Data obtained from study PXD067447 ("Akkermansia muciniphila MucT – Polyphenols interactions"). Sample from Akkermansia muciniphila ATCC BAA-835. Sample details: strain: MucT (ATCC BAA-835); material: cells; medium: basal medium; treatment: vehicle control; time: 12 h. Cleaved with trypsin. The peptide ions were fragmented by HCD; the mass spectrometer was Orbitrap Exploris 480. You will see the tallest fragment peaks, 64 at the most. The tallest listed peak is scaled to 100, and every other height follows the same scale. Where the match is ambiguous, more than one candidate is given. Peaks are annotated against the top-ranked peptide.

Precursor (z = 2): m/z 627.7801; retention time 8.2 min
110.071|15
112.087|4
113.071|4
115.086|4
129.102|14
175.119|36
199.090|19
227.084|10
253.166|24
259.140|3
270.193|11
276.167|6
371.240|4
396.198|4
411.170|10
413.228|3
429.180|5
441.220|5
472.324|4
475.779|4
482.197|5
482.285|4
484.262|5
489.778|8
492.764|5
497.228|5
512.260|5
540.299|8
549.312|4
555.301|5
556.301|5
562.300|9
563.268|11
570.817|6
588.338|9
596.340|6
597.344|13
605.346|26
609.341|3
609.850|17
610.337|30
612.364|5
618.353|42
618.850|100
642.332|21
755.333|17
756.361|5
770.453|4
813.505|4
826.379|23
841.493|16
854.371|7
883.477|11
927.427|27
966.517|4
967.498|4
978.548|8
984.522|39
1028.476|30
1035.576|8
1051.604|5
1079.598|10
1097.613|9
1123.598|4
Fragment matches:
* 175.119 = y1+
* 1028.476 = y9+
* 927.427 = y8+
* 826.379 = y7+
* 199.090 = a2+
* 110.071 = immonium H
* 563.268 = y10++
* 227.084 = b2+
* 411.170 = b4-H2O+
* 429.180 = b4+
* 512.260 = y4+
* 441.220 = y3+
* 112.087 = immonium R-NH3
Call: [+26.0157]-CPTTAENAHER
Estimated probability: 0.85
Mods: an acetaldehyde adduct on the N-terminus
Calculated mass: 1253.5459 Da
Matched intensity: 26%
Cleavages seen: 7 of 10
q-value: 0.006
From protein: Beta-ketoacyl-[acyl-carrier-protein] synthase III (fabH, B2UPJ0)
Organism: Akkermansia muciniphila
Neutral mass: 1253.546 Da
Order not shown by the fragments: A5-N7, H9-E10